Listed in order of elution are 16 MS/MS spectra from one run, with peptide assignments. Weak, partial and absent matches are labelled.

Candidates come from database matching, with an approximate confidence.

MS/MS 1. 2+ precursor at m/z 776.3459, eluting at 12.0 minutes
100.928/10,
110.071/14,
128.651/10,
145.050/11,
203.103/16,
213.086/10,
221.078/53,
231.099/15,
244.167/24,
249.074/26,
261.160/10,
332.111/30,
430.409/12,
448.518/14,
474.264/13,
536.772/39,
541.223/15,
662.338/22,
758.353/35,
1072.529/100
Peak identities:
244.167	y2
474.264	y4
662.338	y6
1072.529	y10
536.772	y10^2
249.074	b2
332.111	b3-H2O
221.078	a2
203.103	internal TE-CO
213.086	internal TE-H2O
231.099	internal TE
Call: C[+45.9877]VTEPANQTSTEPK at M+1, probable, 90%
Elemental formula: C62H103N17O25S2

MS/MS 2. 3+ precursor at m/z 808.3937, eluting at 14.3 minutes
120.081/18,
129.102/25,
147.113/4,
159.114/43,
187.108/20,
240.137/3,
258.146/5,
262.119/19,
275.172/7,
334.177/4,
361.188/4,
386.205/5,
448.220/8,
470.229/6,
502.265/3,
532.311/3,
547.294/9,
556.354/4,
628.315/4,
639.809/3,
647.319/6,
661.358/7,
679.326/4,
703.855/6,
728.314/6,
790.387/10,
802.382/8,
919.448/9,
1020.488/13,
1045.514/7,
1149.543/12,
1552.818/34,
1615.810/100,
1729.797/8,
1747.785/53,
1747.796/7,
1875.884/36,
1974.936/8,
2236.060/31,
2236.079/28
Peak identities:
147.113	y1
275.172	y2
532.311	y4
661.358	y5
790.387	y6
919.448	y7
1020.488	y8
1149.543	y9
1747.785	y14
1875.884	y15
1974.936	y16
2236.060	y18
187.108	b2
334.177	b3
448.220	b4
547.294	b5
129.102	y1-H2O
258.146	y2-NH3
386.205	y3-H2O
1729.797	y14-H2O
628.315	b11-H2O^2
159.114	a2
802.382	precursor-NH3^3
262.119	internal FN
361.188	internal VFN
470.229	internal KPED
728.314	internal PEDKEE
120.081	imm F
Call: SVFNVKPEDKEETEEEKEQK at M+1, confident, 99%
Elemental formula: C103H164N26O41

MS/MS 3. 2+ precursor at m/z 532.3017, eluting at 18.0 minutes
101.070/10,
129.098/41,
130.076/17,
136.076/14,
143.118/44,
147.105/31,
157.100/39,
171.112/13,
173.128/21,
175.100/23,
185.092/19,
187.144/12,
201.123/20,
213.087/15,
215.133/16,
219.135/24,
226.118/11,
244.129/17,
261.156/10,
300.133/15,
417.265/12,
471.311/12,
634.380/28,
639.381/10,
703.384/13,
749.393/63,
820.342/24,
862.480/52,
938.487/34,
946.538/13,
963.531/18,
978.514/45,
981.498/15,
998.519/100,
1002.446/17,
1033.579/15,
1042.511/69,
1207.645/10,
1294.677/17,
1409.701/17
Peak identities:
471.311	y4
749.393	y6
862.480	y7
963.531	y8
201.123	b2
173.128	a2
136.076	imm Y
Call: VTLDYARPK at M+1, confident, 98%
Elemental formula: C48H79N13O14

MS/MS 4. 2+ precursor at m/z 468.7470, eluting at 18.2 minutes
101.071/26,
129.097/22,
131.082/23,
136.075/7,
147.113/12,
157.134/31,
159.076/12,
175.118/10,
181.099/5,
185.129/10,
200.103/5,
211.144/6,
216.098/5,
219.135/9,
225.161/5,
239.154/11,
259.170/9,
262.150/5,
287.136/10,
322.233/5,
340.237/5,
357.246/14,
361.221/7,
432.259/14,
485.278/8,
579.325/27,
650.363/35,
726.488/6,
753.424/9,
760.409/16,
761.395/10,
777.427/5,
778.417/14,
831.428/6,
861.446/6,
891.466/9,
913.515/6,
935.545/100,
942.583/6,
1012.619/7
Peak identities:
175.118	y1
262.150	y2
361.221	y3
432.259	y4
579.325	y5
650.363	y6
778.417	y7
159.076	b2
287.136	b3
760.409	y7-H2O
761.395	y7-NH3
131.082	a2
101.071	imm Q
Call: SAQAFAVSR, confident, 99%
Elemental formula: C40H65N13O13

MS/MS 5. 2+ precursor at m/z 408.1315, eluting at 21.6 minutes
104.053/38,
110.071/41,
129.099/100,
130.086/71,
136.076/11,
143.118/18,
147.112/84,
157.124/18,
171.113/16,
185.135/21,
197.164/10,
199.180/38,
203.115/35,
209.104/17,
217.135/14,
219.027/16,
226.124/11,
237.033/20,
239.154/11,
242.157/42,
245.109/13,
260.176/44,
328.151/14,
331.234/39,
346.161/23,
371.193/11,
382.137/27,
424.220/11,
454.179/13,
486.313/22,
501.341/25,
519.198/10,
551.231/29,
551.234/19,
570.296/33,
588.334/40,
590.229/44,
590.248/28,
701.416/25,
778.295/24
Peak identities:
147.112	y1
454.179	y4
551.231	y5
130.086	y1-NH3
237.033	a2
Call: C[+45.9877]DPSAC[+45.9877]K, probable, 95%
Elemental formula: C29H50N8O11S4

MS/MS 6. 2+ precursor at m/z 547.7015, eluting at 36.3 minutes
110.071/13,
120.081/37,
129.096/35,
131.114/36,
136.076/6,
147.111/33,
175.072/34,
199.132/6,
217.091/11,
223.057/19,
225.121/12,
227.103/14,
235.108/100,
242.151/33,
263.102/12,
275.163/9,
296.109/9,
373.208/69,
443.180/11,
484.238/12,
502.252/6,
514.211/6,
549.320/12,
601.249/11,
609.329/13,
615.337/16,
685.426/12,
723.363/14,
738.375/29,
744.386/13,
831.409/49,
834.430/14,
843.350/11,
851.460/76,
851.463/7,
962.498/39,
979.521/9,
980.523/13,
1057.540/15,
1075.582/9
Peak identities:
147.111	y1
296.109	y2
443.180	y3
514.211	y4
601.249	y5
843.350	y7
223.057	a2
120.081	imm F
Call: TC[+45.9877]NQSAFC[+45.9877]K at M+1, probable, 90%
Elemental formula: C42H68N12O14S4

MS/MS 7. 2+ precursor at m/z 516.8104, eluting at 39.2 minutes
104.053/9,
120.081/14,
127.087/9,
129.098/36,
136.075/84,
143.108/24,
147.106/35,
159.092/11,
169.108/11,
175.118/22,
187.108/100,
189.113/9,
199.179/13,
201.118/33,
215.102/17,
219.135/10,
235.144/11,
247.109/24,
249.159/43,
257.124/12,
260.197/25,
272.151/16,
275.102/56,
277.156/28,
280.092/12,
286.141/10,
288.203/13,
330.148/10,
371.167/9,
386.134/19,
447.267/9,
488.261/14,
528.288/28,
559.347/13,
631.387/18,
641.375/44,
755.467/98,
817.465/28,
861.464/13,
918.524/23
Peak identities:
175.118	y1
528.288	y4
641.375	y5
277.156	b2
631.387	b5
249.159	a2
136.075	imm Y
Call: LYLIQQPR at M+2, confident, 98%
Elemental formula: C48H79N13O12

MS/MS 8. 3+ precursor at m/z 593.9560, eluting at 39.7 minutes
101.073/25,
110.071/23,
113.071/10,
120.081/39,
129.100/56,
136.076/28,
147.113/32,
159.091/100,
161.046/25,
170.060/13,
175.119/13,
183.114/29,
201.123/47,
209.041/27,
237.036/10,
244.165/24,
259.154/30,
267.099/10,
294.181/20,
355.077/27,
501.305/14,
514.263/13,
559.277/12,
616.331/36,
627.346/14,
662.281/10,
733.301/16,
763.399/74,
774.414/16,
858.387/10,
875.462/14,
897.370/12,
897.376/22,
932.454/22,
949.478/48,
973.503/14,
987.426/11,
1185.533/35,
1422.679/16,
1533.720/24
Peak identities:
147.113	y1
294.181	y2
514.263	y4
627.346	y5
774.414	y6
875.462	y7
1422.679	y12
1533.720	y13-NH3
662.281	b6-H2O
987.426	b9-H2O
201.123	a2
110.071	imm H
120.081	imm F
136.076	imm Y
Call: EVQGHESHTFLGYFK at M+1, confident, 99%
Elemental formula: C82H115N21O24

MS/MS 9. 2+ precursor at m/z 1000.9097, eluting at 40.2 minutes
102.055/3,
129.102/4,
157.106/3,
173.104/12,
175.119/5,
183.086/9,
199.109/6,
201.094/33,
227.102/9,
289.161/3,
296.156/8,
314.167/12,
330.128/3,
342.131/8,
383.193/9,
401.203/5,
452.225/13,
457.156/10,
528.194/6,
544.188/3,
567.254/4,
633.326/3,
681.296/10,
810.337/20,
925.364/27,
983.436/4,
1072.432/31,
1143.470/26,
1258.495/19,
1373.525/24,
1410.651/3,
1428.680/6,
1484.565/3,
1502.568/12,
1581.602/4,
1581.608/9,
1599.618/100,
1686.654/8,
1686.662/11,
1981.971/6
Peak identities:
175.119	y1
289.161	y2
452.225	y3
567.254	y4
681.296	y5
810.337	y6
925.364	y7
1072.432	y8
1143.470	y9
1258.495	y10
1373.525	y11
1502.568	y12
1599.618	y13
1686.654	y14
401.203	b4
1484.565	y12-H2O
1581.608	y13-H2O
383.193	b4-H2O
102.055	a1
199.109	internal PE-CO
227.102	internal PE
342.131	internal PED
457.156	internal PEDD
528.194	internal PEDDA
Call: EALSPEDDAFDENDYNR at M+1, confident, 99%
Elemental formula: C83H118N22O36

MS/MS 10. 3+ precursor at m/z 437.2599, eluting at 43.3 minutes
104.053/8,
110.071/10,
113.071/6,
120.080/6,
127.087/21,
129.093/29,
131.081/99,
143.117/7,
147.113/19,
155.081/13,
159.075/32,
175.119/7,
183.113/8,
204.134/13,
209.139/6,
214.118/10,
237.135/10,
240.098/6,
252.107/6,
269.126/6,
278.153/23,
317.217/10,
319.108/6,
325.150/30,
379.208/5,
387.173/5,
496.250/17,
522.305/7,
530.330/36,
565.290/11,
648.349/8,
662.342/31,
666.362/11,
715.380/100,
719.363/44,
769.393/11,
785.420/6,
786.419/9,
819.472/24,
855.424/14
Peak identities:
147.113	y1
204.134	y2
317.217	y3
530.330	y6
237.135	b2
522.305	b5
666.362	b7
648.349	b7-H2O
209.139	a2
110.071	imm H
Call: HVTALSGIGGVLGK at M+1, confident, 99%
Elemental formula: C58H101N17O17

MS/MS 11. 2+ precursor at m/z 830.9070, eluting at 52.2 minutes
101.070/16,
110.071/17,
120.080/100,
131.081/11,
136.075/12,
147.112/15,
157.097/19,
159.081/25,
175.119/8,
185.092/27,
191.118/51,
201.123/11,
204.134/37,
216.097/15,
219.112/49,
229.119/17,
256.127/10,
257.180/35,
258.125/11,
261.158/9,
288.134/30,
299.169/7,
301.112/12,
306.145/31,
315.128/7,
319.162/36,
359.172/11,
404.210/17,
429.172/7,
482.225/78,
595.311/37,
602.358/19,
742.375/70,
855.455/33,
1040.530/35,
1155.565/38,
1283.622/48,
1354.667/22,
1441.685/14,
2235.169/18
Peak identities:
147.112	y1
204.134	y2
319.162	y3
482.225	y4
595.311	y5
742.375	y6
855.455	y7
1040.530	y9
1155.565	y10
1283.622	y12
1354.667	y13
1441.685	y14
219.112	b2
306.145	b3
288.134	b3-H2O
359.172	b4-H2O
191.118	a2
216.097	internal SAG
261.158	internal IF
299.169	internal GQI
301.112	internal DGQ
315.128	internal AGAD
101.070	imm Q
120.080	imm F
136.075	imm Y
Call: FASAGADGQIFIYDGK at M+1, confident, 99%
Elemental formula: C76H110N18O24

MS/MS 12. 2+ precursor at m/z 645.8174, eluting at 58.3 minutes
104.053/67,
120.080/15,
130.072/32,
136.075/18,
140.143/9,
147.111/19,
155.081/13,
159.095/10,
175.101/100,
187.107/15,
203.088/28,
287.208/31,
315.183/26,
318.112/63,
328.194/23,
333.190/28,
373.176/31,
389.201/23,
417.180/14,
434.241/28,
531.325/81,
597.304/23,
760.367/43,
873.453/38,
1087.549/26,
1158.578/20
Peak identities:
147.111	y1
333.190	y2
434.241	y3
597.304	y4
760.367	y5
873.453	y6
1087.549	y8
1158.578	y9
203.088	b2
318.112	b3
417.180	b4
315.183	y2-H2O
104.053	imm M
136.075	imm Y
159.095	imm W
Call: MADVIYYTWK at M+1, confident, 99%
Elemental formula: C62H88N12O16S

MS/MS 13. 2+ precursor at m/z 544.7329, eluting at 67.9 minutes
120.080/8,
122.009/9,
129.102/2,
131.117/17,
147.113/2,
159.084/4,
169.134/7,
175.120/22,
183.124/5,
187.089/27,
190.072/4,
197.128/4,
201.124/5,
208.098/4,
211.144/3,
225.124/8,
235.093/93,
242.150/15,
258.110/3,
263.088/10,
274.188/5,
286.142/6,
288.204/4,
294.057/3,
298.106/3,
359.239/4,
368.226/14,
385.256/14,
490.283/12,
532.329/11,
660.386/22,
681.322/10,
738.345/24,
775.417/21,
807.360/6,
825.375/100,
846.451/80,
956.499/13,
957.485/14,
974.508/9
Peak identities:
175.120	y1
288.204	y2
385.256	y3
532.329	y4
681.322	y5
738.345	y6
825.375	y7
263.088	b2
368.226	y3-NH3
807.360	y7-H2O
122.009	a1
235.093	a2
201.124	internal LS
211.144	internal PL
294.057	internal SGC[+45.9877]
120.080	imm F
Call: C[+45.9877]LSGC[+45.9877]FPLR at M+1, confident, 99%
Elemental formula: C45H74N12O11S4

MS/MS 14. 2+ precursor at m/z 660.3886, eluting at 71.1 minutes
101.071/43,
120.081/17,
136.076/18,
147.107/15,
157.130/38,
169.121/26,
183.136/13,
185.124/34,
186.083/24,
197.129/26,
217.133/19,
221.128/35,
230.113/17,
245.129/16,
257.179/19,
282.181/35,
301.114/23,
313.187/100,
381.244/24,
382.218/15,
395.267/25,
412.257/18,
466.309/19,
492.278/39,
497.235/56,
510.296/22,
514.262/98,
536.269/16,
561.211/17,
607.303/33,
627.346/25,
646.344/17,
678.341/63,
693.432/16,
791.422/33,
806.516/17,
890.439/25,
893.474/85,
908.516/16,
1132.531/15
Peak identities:
514.262	y5
627.346	y6
908.516	y9
313.187	b3
412.257	b4
693.432	b7
806.516	b8
301.114	y3-NH3
497.235	y5-NH3
492.278	b5-NH3
282.181	internal PLA
395.267	internal PLAL
101.071	imm Q
Call: AIQVPLALPVGQN, likely, 80%

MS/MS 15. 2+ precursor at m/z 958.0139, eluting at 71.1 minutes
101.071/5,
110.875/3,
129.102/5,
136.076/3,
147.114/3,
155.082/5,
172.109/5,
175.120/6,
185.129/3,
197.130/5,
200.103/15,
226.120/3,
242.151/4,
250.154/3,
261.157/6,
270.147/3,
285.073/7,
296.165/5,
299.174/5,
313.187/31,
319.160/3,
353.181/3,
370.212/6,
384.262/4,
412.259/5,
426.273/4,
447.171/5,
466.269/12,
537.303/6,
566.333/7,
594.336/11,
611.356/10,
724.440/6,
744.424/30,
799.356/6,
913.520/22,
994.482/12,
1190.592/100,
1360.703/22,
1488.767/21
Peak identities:
147.114	y1
261.157	y2
744.424	y7
994.482	y9
1190.592	y11
1360.703	y13
1488.767	y15
200.103	b2
313.187	b3
426.273	b4
611.356	b7
724.440	b8
129.102	y1-H2O
296.165	b3-NH3
466.269	b5-NH3
537.303	b6-NH3
594.336	b7-NH3
101.071	a1
172.109	a2
185.129	internal AL
197.130	internal PV
242.151	internal LGA
270.147	internal TPA
299.174	internal LGAG
Call: QALLGAGLPVC[+45.9877]TPATTINK at M+1, confident, 99%
Elemental formula: C83H144N22O25S2

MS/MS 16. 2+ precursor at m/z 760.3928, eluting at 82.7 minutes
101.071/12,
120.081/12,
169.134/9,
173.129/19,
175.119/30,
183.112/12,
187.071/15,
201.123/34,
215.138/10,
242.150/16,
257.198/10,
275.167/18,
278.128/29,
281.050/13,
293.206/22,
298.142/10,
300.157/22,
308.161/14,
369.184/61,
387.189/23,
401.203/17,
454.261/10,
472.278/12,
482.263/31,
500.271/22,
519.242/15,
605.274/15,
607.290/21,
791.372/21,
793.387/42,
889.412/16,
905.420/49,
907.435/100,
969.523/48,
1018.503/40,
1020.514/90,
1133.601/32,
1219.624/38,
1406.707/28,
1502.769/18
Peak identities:
175.119	y1
278.128	y2
607.290	y5
793.387	y7
907.435	y8
1020.514	y9
1133.601	y10
187.071	b2
300.157	b3
387.189	b4
500.271	b5
889.412	y8-H2O
482.263	b5-H2O
472.278	a5
173.129	internal LS-CO
183.112	internal LS-H2O
201.123	internal LS
215.138	internal TL
Call: ADLSLLNSVTLDCR, confident, 99%
Elemental formula: C63H110N18O23S

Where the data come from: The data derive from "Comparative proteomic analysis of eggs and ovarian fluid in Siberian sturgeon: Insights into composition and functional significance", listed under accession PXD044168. The sample is from Acipenser baerii. The protein sample was treated with trypsin for digestion. The mass spectrometer was Orbitrap Exploris 480.